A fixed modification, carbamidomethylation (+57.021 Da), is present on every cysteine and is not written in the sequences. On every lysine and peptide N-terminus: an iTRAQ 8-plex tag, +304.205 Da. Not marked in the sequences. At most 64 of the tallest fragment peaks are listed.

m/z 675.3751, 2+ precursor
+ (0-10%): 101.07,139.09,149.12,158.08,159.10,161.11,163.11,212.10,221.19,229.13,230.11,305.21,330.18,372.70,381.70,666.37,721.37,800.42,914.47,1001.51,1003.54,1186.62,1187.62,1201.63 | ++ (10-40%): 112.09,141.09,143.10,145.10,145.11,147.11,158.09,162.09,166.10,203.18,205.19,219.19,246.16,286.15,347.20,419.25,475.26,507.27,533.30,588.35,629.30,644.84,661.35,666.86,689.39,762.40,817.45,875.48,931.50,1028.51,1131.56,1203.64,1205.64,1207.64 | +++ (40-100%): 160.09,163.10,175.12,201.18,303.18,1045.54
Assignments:
- y1 +R, 175.12
- y2 +A, 246.16
- y3 +T, 347.20
- y4 +Q, 475.26
- y5 +L, 588.35
- y6 +T, 689.39
- y7 +Q, 817.45
- y8 +N, 931.50
- b1 +N, 419.25
- b2 +N, 533.30
- b3 +Q, 661.35
- b4 +T, 762.40
- b5 +L, 875.48
- b6 +Q, 1003.54
- y1-NH3, 158.09
- y2-NH3, 229.13
- y3-NH3, 330.18
- y7-NH3, 800.42
- y8-NH3, 914.47
- precursor-H2O 2+, 666.37
- precursor-NH3 2+, 666.86
- Imm-Q, 101.07
- Imm-R-NH3, 112.09
- whole tag, 305.21
Proposed peptide: NNQTLQTAR
Estimated probability: 99%
Mods: only the fixed ones | Explained intensity: 36% | Cleavages seen: 8 of 8 | Organism: Microcystis aeruginosa | Measured neutral mass: 1348.736 Da | Stretches of unproven order: none

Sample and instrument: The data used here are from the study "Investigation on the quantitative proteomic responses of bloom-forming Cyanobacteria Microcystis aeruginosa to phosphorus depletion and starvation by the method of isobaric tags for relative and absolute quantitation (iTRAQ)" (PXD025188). The biological material was derived from Microcystis aeruginosa. Experimental condition: strain: FACHB-905; material: cells; medium: BG-11 with varied phosphorus; time: 7 days; mixed conditions: phosphorus 5.4 mg/L (2 replicates), 0.054 mg/L (3 replicates), 0 mg/L (3 replicates); fraction: SCX fraction 6. Digestion was done with trypsin. Recorded with HCD fragmentation (instrument: Q Exactive HF).